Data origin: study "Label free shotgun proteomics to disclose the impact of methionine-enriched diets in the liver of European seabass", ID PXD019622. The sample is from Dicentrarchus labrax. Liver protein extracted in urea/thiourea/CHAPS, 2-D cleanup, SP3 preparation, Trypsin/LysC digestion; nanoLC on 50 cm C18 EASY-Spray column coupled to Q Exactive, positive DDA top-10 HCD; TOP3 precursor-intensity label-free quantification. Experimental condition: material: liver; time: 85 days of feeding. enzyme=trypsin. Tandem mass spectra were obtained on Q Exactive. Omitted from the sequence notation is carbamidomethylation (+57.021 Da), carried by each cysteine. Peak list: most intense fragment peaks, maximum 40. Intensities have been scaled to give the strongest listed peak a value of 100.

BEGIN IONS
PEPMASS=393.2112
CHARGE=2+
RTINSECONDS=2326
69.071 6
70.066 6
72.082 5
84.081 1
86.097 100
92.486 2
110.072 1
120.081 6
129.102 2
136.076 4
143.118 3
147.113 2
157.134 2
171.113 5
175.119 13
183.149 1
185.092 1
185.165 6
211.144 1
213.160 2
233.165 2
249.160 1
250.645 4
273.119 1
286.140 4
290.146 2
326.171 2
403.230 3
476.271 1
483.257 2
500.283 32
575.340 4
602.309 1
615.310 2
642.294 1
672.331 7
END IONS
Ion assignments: [(70.066, "P immonium"), (86.097, "L/I immonium"), (143.118, "a2+"), (171.113, "b2+"), (175.119, "y1+"), (183.149, "int(PL-CO)"), (211.144, "int(PL)"), (250.645, "y4++"), (273.119, "y2-NH3+"), (286.140, "b3+"), (290.146, "y2+"), (326.171, "int(DPL)"), (403.230, "y3+"), (483.257, "y4-NH3+"), (500.283, "y4+"), (615.310, "y5+"), (672.331, "y6+")]
Sequences that fit: {"IGDPLDR": "99%"}
Modified residues: none
Elemental formula: C33H56N10O12
Theoretical neutral mass: 784.4079 Da
Mass error: -0.1 ppm
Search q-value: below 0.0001
Precursor neutral mass: 784.408 Da